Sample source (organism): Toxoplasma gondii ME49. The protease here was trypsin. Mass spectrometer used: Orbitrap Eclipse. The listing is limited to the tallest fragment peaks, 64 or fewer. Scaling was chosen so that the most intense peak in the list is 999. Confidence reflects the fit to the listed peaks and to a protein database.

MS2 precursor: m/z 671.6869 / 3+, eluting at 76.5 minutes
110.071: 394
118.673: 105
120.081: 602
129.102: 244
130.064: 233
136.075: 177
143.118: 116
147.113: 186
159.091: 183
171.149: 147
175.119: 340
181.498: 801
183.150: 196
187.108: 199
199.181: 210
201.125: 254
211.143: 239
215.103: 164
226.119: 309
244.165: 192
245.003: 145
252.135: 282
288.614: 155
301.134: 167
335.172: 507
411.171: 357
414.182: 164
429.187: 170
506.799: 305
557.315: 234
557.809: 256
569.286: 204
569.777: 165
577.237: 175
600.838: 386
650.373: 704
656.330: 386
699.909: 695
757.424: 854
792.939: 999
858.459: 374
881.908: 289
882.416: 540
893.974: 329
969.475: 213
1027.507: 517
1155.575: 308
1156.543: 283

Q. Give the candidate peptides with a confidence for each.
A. EPAMADVVSTPGLVDSIRR
How sure: firm, 99%
Competing matches: none found

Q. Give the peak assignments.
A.
ion	m/z
y1	175.119
int VS	187.108
int SI	201.125
int DV	215.103
b4-18	411.171
b4	429.187
y9(2+)	506.799
y10(2+)	557.315
y11(2+)	600.838
y12(2+)	650.373
y13(2+)	699.909
y14(2+)	757.424
y15(2+)	792.939
y16(2+)	858.459
y17(2+)	893.974

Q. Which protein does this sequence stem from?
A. Eukaryotic translation initiation factor 3 subunit K (TGME49_262040, A0A125YTI0), residues 131 to 149.

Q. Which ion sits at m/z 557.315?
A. m/z 557.315 corresponds to y10(2+), i.e. the last 10 residues (TPGLVDSIRR), charge 2+.

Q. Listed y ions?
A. y1, y9, y10, y11, y12, y13, y14, y15, y16 and y17.

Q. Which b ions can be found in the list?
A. b4.